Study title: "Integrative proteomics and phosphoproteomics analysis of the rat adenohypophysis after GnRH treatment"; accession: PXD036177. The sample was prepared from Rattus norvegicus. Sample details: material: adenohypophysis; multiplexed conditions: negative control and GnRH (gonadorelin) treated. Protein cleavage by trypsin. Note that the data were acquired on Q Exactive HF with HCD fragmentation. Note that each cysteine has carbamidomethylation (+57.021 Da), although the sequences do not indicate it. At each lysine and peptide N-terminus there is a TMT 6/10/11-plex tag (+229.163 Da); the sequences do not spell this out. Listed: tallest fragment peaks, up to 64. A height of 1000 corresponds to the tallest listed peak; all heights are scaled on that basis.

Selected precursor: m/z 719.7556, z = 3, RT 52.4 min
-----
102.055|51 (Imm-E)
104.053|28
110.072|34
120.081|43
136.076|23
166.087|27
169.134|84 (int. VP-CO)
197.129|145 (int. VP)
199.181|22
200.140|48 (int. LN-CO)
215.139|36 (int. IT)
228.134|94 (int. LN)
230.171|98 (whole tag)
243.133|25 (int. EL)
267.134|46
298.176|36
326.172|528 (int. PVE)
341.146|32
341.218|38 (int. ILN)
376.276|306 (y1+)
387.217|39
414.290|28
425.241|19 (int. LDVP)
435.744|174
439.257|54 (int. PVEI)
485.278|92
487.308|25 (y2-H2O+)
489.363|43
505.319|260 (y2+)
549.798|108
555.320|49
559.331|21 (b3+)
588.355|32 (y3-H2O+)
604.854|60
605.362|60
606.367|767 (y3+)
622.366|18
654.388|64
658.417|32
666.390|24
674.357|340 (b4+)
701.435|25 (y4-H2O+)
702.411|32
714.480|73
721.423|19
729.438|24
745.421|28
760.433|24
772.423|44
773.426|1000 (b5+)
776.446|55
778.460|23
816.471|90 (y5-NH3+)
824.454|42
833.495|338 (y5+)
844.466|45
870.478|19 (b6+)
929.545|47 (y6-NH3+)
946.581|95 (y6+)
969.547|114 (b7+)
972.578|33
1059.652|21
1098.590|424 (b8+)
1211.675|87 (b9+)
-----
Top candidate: SELDVPVEILNITEK (99%)
Modified residues: only the fixed ones
Precursor neutral mass: 2156.245 Da
Order taken from the database: S1-L3, N11-I12